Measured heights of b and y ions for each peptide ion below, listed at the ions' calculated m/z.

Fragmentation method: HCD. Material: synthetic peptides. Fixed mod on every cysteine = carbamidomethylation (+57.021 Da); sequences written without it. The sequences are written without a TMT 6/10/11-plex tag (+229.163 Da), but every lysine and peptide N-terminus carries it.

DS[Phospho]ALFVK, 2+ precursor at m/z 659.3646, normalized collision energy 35
```text
	345.197(85) b1
	376.276(100) y1
	475.344(42) y2
	512.195(16) b2
	583.233(3) b3
	622.413(58) y3
	696.317(16) b4
	735.497(23) y4
	806.534(40) y5
	843.385(10) b5
	942.453(8) b6
	973.532(6) y6
```

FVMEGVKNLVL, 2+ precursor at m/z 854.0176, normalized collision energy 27
```text
	377.239(10) b1
	476.307(9) b2
	607.348(4) b3
	625.373(7) b7^2+
	682.394(9) b8^2+
	736.390(8) b4
	738.936(43) b9^2+
	788.470(100) b10^2+
	793.412(1) b5
	815.555(5) y5
	892.480(4) b6
	971.645(6) y7
	1100.688(2) y8
	1231.728(4) y9
	1330.797(3) y10
```

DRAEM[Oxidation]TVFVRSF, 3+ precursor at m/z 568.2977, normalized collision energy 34
```text
	166.086(28) y1
	251.153(29) b2^2+
	253.118(30) y2
	286.671(9) b3^2+
	328.182(5) y5^2+
	345.197(24) b1
	351.193(53) b4^2+
	409.219(15) y3
	424.710(9) b5^2+
	475.234(18) b6^2+
	501.758(3) y8^2+
	508.288(45) y4
	524.768(37) b7^2+
	598.303(45) b8^2+
	647.837(36) b9^2+
	655.356(100) y5
	701.378(5) b4
	754.425(79) y6
	855.472(32) y7
```

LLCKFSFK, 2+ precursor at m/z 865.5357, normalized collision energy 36
```text
	343.254(100) b1
	376.276(84) y1
	456.338(43) b2
	523.344(37) y2
	557.855(11) y5^2+
	604.367(13) b6^2+
	610.376(35) y3
	616.369(24) b3
	637.870(20) y6^2+
	694.412(33) y7^2+
	757.445(34) y4
	973.627(31) b4
	1114.703(32) y5
	1120.695(26) b5
	1207.727(21) b6
	1274.733(57) y6
	1387.817(49) y7
```

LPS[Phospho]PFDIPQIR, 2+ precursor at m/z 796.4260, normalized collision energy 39
```text
	175.119(21) y1
	288.203(4) y2
	343.254(100) b1
	440.307(3) b2
	493.277(2) y8^2+
	513.314(33) y4
	626.398(89) y5
	741.425(10) y6
	888.494(5) y7
	966.453(4) b6
	985.547(25) y8
```

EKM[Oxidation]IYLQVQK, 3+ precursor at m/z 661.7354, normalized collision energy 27
```text
	252.671(5) y2^2+
	302.205(4) y3^2+
	358.739(7) b2^2+
	359.213(6) b1
	366.234(6) y4^2+
	376.276(29) y1
	422.776(5) y5^2+
	432.257(7) b3^2+
	488.799(34) b4^2+
	504.334(74) y2
	570.330(60) b5^2+
	603.403(60) y3
	626.872(74) b6^2+
	690.902(100) b7^2+
	731.461(42) y4
	740.436(46) b8^2+
	804.465(17) b9^2+
	812.997(6) y9^2+
	844.545(23) y5
	1007.609(11) y6
```

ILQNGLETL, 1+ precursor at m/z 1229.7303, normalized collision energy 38
```text
	132.102(1) y1
	233.150(2) y2
	343.254(100) b1
	456.338(64) b2
	584.397(44) b3
	698.440(28) b4
	755.461(38) b5
	868.545(16) b6
	997.588(13) b7
	1098.636(3) b8
```